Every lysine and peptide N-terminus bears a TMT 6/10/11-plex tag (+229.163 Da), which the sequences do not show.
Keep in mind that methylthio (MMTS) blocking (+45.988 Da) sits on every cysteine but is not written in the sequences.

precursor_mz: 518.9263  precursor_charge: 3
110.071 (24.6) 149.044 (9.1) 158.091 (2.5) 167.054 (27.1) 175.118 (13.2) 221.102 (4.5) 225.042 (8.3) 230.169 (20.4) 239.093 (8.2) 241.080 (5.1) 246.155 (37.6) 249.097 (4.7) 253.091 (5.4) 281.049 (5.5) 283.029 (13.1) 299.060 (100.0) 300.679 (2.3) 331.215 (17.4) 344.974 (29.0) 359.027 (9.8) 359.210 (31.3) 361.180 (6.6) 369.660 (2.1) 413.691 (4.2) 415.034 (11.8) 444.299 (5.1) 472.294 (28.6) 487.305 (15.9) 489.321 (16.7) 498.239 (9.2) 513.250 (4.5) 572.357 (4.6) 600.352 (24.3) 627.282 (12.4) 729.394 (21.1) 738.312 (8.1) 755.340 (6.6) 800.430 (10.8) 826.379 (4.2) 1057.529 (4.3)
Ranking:
1. ELQEAQEHDAR 99%
PTMs: only the fixed ones; Molecular formula: C61[13C]4H104N19[15N]O24; Error: -4.3 ppm; Matched intensity: 53%; Precursor neutral mass: 1553.757 Da
Fragment matches:
110.071 → imm(H)
158.091 → y1-17
175.118 → y1
230.169 → cleaved tag
246.155 → y2
253.091 → internal-HD
331.215 → a1
359.210 → b1
361.180 → y3
369.660 → y6-17(2+)
413.691 → y7(2+)
444.299 → a2
472.294 → b2
498.239 → y4
513.250 → parent-17(3+)
572.357 → a3
600.352 → b3
627.282 → y5
729.394 → b4
738.312 → y6-17
755.340 → y6
800.430 → b5
826.379 → y7
1057.529 → b7

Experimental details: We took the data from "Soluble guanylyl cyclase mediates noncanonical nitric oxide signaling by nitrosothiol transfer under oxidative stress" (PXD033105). Species in the dataset: Mus musculus and Rattus norvegicus. The protease here was trypsin. These spectra were measured on Q Exactive HF.